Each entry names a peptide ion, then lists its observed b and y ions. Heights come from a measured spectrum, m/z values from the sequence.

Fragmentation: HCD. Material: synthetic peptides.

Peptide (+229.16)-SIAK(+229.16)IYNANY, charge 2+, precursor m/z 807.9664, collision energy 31
BEGIN PEAKS
pic 296.124 / 50 = y2
pic 317.202 / 140 = b1
pic 367.161 / 10 = y3
pic 430.286 / 150 = b2
pic 481.204 / 10 = y4
pic 486.336 / 310 = b5++
pic 501.323 / 100 = b3
pic 567.868 / 340 = b6++
pic 624.889 / 830 = b7++
pic 644.267 / 20 = y5
pic 660.408 / 640 = b8++
pic 717.429 / 1000 = b9++
pic 858.581 / 150 = b4
pic 971.665 / 110 = b5
pic 1114.609 / 80 = y7
pic 1134.729 / 70 = b6
pic 1185.646 / 140 = y8
pic 1248.772 / 80 = b7
pic 1298.731 / 90 = y9
pic 1319.809 / 40 = b8
END PEAKS

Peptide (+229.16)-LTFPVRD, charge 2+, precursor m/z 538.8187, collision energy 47
BEGIN PEAKS
pic 290.146 / 80 = y2
pic 343.254 / 390 = b1
pic 444.302 / 890 = b2
pic 486.267 / 190 = y4
pic 591.370 / 1000 = b3
pic 633.336 / 90 = y5
pic 688.423 / 80 = b4
pic 734.383 / 130 = y6
pic 787.492 / 80 = b5
END PEAKS

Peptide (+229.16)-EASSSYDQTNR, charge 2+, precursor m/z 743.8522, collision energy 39
BEGIN PEAKS
pic 175.119 / 320 = y1
pic 289.162 / 60 = y2
pic 359.213 / 430 = b1
pic 390.210 / 70 = y3
pic 430.250 / 210 = b2
pic 517.282 / 150 = b3
pic 518.268 / 1000 = y4
pic 604.314 / 170 = b4
pic 691.346 / 280 = b5
pic 796.358 / 60 = y6
pic 854.409 / 130 = b6
pic 883.390 / 80 = y7
pic 969.436 / 670 = b7
pic 970.422 / 320 = y8
pic 1057.454 / 140 = y9
pic 1097.495 / 100 = b8
pic 1128.492 / 320 = y10
pic 1312.585 / 110 = b10
END PEAKS

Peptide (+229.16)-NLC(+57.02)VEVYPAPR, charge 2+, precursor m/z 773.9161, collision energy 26
BEGIN PEAKS
pic 344.213 / 440 = b1
pic 440.262 / 360 = y4
pic 457.297 / 340 = b2
pic 603.325 / 390 = y5
pic 617.328 / 210 = b3
pic 702.393 / 700 = y6
pic 831.436 / 320 = y7
pic 845.439 / 610 = b5
pic 930.504 / 330 = y8
pic 944.507 / 710 = b6
pic 1090.535 / 770 = y9
pic 1107.571 / 1000 = b7
pic 1203.619 / 560 = y10
pic 1275.661 / 500 = b9
END PEAKS

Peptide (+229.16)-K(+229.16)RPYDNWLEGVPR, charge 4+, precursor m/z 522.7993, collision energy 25
BEGIN PEAKS
pic 175.119 / 90 = y1
pic 272.172 / 170 = y2
pic 335.698 / 40 = y6++
pic 371.240 / 20 = y3
pic 373.562 / 420 = b5+++
pic 411.577 / 110 = b6+++
pic 428.262 / 470 = y4
pic 473.603 / 630 = b7+++
pic 511.298 / 740 = b8+++
pic 554.312 / 540 = b9+++
pic 557.304 / 1000 = y5
pic 559.840 / 30 = b5++
pic 573.319 / 80 = b10+++
pic 606.342 / 30 = b11+++
pic 616.861 / 230 = b6++
pic 670.388 / 220 = y6
pic 709.901 / 770 = b7++
pic 766.443 / 200 = b8++
pic 830.964 / 20 = b9++
pic 859.475 / 70 = b10++
pic 970.510 / 140 = y8
END PEAKS

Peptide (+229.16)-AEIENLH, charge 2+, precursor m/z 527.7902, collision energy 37
BEGIN PEAKS
pic 156.077 / 1000 = y1
pic 269.161 / 100 = y2
pic 301.207 / 30 = b1
pic 383.204 / 30 = y3
pic 430.250 / 100 = b2
pic 512.246 / 10 = y4
pic 543.334 / 140 = b3
pic 672.377 / 270 = b4
pic 786.419 / 710 = b5
pic 899.504 / 350 = b6
END PEAKS

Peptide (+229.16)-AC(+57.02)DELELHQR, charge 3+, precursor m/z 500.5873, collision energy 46
BEGIN PEAKS
pic 175.119 / 280 = y1
pic 220.622 / 140 = y3++
pic 301.207 / 220 = b1
pic 303.178 / 210 = y2
pic 440.236 / 240 = y3
pic 461.238 / 200 = b2
pic 553.320 / 180 = y4
pic 576.265 / 1000 = b3
pic 682.363 / 130 = y5
pic 705.307 / 400 = b4
pic 795.447 / 30 = y6
pic 818.392 / 50 = b5
pic 947.434 / 30 = b6
END PEAKS

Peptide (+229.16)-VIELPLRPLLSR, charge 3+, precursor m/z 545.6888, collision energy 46
BEGIN PEAKS
pic 175.119 / 520 = y1
pic 262.151 / 70 = y2
pic 293.190 / 20 = y5++
pic 329.239 / 490 = b1
pic 371.240 / 30 = y6++
pic 375.235 / 80 = y3
pic 442.323 / 430 = b2
pic 476.309 / 80 = y8++
pic 488.319 / 80 = y4
pic 525.847 / 60 = b7++
pic 532.851 / 190 = y9++
pic 571.365 / 1000 = b3
pic 574.374 / 30 = b8++
pic 585.372 / 580 = y5
pic 597.372 / 30 = y10++
pic 630.916 / 40 = b9++
pic 653.914 / 60 = y11++
pic 684.449 / 370 = b4
pic 730.974 / 30 = b11++
pic 741.473 / 30 = y6
pic 781.502 / 10 = b5
pic 894.586 / 20 = b6
pic 951.610 / 20 = y8
END PEAKS

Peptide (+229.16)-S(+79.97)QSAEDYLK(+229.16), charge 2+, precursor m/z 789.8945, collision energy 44
BEGIN PEAKS
pic 376.276 / 1000 = y1
pic 397.169 / 110 = b1
pic 489.360 / 350 = y2
pic 652.423 / 450 = y3
pic 767.450 / 110 = y4
pic 896.493 / 60 = y5
pic 927.366 / 20 = b6
pic 967.530 / 50 = y6
pic 1054.562 / 40 = y7
END PEAKS

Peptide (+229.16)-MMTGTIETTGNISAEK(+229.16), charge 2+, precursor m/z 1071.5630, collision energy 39
BEGIN PEAKS
pic 361.211 / 1000 = b1
pic 376.276 / 890 = y1
pic 492.251 / 770 = b2
pic 505.318 / 400 = y2
pic 576.355 / 410 = y3
pic 593.299 / 430 = b3
pic 650.320 / 340 = b4
pic 663.387 / 740 = y4
pic 751.368 / 690 = b5
pic 776.472 / 190 = y5
pic 864.452 / 410 = b6
pic 890.514 / 110 = y6
pic 947.536 / 290 = y7
pic 993.495 / 520 = b7
pic 1048.584 / 190 = y8
pic 1094.542 / 220 = b8
pic 1149.631 / 280 = y9
pic 1195.590 / 110 = b9
pic 1252.611 / 70 = b10
pic 1278.674 / 200 = y10
pic 1366.654 / 230 = b11
pic 1391.758 / 90 = y11
pic 1479.739 / 80 = b12
pic 1549.827 / 80 = y13
END PEAKS

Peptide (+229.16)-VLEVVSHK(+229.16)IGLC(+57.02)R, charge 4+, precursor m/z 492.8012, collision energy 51
BEGIN PEAKS
pic 175.119 / 160 = y1
pic 329.239 / 710 = b1
pic 335.150 / 40 = y2
pic 442.323 / 600 = b2
pic 448.234 / 20 = y3
pic 505.255 / 120 = y4
pic 556.832 / 30 = y7++
pic 571.365 / 1000 = b3
pic 600.348 / 30 = y8++
pic 618.339 / 120 = y5
pic 670.434 / 190 = b4
pic 769.502 / 40 = b5
pic 820.479 / 20 = y12++
pic 856.534 / 10 = b6
pic 975.597 / 10 = y6
END PEAKS

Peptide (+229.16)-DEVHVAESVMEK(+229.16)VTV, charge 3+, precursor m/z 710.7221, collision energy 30
BEGIN PEAKS
pic 110.071 / 220 = imm H
pic 118.086 / 20 = y1
pic 219.134 / 40 = y2
pic 345.197 / 90 = b1
pic 355.687 / 1000 = b4++
pic 405.221 / 490 = b5++
pic 440.740 / 430 = b6++
pic 474.240 / 90 = b2
pic 505.261 / 620 = b7++
pic 548.777 / 480 = b8++
pic 573.308 / 300 = b3
pic 598.311 / 120 = b9++
pic 663.832 / 90 = b10++
pic 675.460 / 120 = y4
pic 728.353 / 120 = b11++
pic 804.503 / 240 = y5
pic 809.435 / 80 = b5
pic 935.543 / 400 = y6
pic 1034.612 / 90 = y7
pic 1121.644 / 100 = y8
pic 1250.686 / 70 = y9
pic 1321.724 / 100 = y10
END PEAKS

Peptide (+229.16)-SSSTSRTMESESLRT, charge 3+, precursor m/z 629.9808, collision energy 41
BEGIN PEAKS
pic 120.066 / 212 = y1
pic 276.167 / 91 = y2
pic 317.202 / 182 = b1
pic 389.251 / 91 = y3
pic 404.234 / 273 = b2
pic 418.227 / 333 = b6++
pic 476.283 / 485 = y4
pic 491.266 / 394 = b3
pic 534.271 / 151 = b8++
pic 592.314 / 576 = b4
pic 598.793 / 455 = b9++
pic 605.325 / 212 = y5
pic 642.309 / 333 = b10++
pic 648.814 / 121 = y11++
pic 679.346 / 182 = b5
pic 692.357 / 788 = y6
pic 706.830 / 909 = b11++
pic 750.346 / 1000 = b12++
pic 786.370 / 151 = y14++
pic 806.888 / 273 = b13++
pic 821.400 / 515 = y7
pic 952.440 / 485 = y8
pic 1053.488 / 333 = y9
END PEAKS

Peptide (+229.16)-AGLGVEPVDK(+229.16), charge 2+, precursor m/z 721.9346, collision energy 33
BEGIN PEAKS
pic 301.207 / 240 = b1
pic 358.229 / 160 = b2
pic 376.276 / 1000 = y1
pic 471.313 / 290 = b3
pic 491.303 / 150 = y2
pic 528.334 / 180 = b4
pic 590.371 / 20 = y3
pic 627.403 / 240 = b5
pic 687.424 / 630 = y4
pic 756.445 / 500 = b6
pic 816.466 / 150 = y5
pic 853.498 / 20 = b7
pic 915.535 / 40 = y6
pic 952.567 / 40 = b8
pic 972.556 / 140 = y7
pic 1067.593 / 210 = b9
pic 1085.640 / 50 = y8
pic 1142.662 / 70 = y9
END PEAKS